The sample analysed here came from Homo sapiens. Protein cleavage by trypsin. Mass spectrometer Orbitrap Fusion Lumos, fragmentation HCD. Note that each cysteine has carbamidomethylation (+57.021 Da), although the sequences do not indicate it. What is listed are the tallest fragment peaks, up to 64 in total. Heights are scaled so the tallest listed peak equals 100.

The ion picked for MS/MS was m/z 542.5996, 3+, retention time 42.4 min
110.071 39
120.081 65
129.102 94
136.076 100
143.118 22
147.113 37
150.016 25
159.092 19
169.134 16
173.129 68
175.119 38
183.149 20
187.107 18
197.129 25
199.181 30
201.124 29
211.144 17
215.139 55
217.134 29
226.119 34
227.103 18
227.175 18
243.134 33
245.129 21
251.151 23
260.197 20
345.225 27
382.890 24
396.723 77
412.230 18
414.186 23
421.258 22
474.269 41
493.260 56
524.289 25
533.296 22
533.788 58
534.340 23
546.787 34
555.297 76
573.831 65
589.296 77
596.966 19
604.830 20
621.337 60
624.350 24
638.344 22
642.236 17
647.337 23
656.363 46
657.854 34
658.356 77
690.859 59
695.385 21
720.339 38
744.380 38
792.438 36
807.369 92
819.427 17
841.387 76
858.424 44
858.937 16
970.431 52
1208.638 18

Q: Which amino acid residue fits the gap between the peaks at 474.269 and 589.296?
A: The gap equals 115.027 and corresponds to aspartate (D), which has a residue mass of 115.027.

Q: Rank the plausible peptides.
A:
  VKGEEIYSMDEGIR (confidence 99%)

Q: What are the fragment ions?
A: [(136.076, "immonium Y"), (175.119, "y1"), (211.144, "b2-NH3"), (345.225, "y3"), (474.269, "y4"), (589.296, "y5"), (656.363, "b6"), (720.339, "y6"), (807.369, "y7"), (819.427, "b7"), (970.431, "y8")]

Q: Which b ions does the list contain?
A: b6 and b7.

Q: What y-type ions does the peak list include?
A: y1, y3, y4, y5, y6, y7 and y8.

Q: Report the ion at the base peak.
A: Peak at m/z 136.076, assigned immonium Y: the immonium ion of tyrosine.

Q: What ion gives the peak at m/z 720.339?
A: Identity of m/z 720.339: y6 - the last 6 residues (MDEGIR), charge 1+.